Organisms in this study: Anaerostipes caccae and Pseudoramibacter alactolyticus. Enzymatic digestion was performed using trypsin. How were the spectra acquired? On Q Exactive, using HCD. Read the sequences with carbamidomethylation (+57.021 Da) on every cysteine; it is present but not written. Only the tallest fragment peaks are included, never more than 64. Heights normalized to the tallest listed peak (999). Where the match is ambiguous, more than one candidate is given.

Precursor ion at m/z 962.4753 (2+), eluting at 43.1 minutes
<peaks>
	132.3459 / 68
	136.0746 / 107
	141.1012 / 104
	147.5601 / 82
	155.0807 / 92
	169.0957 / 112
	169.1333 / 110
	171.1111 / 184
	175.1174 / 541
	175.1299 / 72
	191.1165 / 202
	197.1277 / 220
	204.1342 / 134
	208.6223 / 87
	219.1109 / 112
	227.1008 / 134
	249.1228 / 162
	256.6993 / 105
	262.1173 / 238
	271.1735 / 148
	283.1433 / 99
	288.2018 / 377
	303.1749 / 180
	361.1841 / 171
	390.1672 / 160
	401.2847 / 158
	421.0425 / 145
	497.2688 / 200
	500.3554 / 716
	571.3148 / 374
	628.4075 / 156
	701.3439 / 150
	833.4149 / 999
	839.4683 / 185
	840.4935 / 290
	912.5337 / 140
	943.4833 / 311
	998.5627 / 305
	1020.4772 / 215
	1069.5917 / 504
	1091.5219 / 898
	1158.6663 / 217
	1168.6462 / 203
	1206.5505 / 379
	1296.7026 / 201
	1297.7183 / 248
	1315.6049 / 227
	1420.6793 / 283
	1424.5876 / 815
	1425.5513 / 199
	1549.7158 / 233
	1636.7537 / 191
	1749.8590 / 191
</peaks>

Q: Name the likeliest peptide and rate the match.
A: AFRETIDACMNDVLLR, probability 0.99

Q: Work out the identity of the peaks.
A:
y1: 175.12
y2: 288.20
y3: 401.28
y4: 500.36
y8: 1020.48
y9: 1091.52
y10: 1206.55
y12: 1420.68
y13: 1549.72
b2: 219.11
b7: 833.41
b12: 1424.59
b14: 1636.75
y2-NH3: 271.17
b6-NH3: 701.34
a2: 191.12

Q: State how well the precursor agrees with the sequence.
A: With a calculated m/z of 962.4744, the error comes to +0.9 ppm.